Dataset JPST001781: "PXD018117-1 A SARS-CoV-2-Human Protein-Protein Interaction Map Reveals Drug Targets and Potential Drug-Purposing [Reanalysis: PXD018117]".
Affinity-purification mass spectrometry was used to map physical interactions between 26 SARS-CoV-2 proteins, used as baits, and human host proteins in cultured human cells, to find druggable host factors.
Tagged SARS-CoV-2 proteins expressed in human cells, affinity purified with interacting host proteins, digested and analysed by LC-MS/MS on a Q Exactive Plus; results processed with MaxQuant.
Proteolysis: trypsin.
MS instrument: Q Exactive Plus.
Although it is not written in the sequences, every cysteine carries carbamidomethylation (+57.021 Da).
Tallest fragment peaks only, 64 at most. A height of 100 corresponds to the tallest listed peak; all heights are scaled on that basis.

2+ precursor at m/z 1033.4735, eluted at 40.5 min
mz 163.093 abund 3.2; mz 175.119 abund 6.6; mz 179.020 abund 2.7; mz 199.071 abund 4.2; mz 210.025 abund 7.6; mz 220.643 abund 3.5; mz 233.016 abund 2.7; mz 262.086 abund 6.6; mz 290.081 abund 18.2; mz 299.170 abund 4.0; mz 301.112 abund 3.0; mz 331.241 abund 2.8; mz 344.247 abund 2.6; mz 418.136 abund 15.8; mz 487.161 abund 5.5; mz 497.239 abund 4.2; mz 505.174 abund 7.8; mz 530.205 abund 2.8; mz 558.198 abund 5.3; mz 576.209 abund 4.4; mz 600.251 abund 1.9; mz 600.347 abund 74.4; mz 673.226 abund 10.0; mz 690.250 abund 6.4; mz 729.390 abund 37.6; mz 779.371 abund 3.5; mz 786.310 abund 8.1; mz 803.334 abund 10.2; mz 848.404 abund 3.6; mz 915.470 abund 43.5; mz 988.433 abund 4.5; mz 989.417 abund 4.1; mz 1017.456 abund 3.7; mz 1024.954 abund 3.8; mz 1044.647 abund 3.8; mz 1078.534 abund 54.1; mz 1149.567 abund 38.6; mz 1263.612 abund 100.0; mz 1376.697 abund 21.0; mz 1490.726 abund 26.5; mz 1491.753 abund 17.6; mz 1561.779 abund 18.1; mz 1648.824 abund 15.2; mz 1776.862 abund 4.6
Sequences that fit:
- CEQSANINAYWEPNTLR: 0.50
- CEQSANLNAYWEPNTLR: 0.50
Precursor neutral mass: 2064.932 Da
Annotation, assuming the first:
mz 163.093 abund 3.2 unassigned; mz 175.119 abund 6.6 y1; mz 179.020 abund 2.7 unassigned; mz 199.071 abund 4.2 unassigned; mz 210.025 abund 7.6 unassigned; mz 220.643 abund 3.5 unassigned; mz 233.016 abund 2.7 unassigned; mz 262.086 abund 6.6 a2; mz 290.081 abund 18.2 b2; mz 299.170 abund 4.0 internal ANI; mz 301.112 abund 3.0 unassigned; mz 331.241 abund 2.8 unassigned; mz 344.247 abund 2.6 unassigned; mz 418.136 abund 15.8 b3; mz 487.161 abund 5.5 b4-H2O; mz 497.239 abund 4.2 unassigned; mz 505.174 abund 7.8 b4; mz 530.205 abund 2.8 unassigned; mz 558.198 abund 5.3 b5-H2O; mz 576.209 abund 4.4 b5; mz 600.251 abund 1.9 unassigned; mz 600.347 abund 74.4 y5; mz 673.226 abund 10.0 b6-NH3; mz 690.250 abund 6.4 b6; mz 729.390 abund 37.6 y6; mz 779.371 abund 3.5 unassigned; mz 786.310 abund 8.1 b7-NH3; mz 803.334 abund 10.2 b7; mz 848.404 abund 3.6 unassigned; mz 915.470 abund 43.5 y7; mz 988.433 abund 4.5 unassigned; mz 989.417 abund 4.1 unassigned; mz 1017.456 abund 3.7 unassigned; mz 1024.954 abund 3.8 p-NH3++; mz 1044.647 abund 3.8 unassigned; mz 1078.534 abund 54.1 y8; mz 1149.567 abund 38.6 y9; mz 1263.612 abund 100.0 y10; mz 1376.697 abund 21.0 y11; mz 1490.726 abund 26.5 y12; mz 1491.753 abund 17.6 unassigned; mz 1561.779 abund 18.1 y13; mz 1648.824 abund 15.2 y14; mz 1776.862 abund 4.6 y15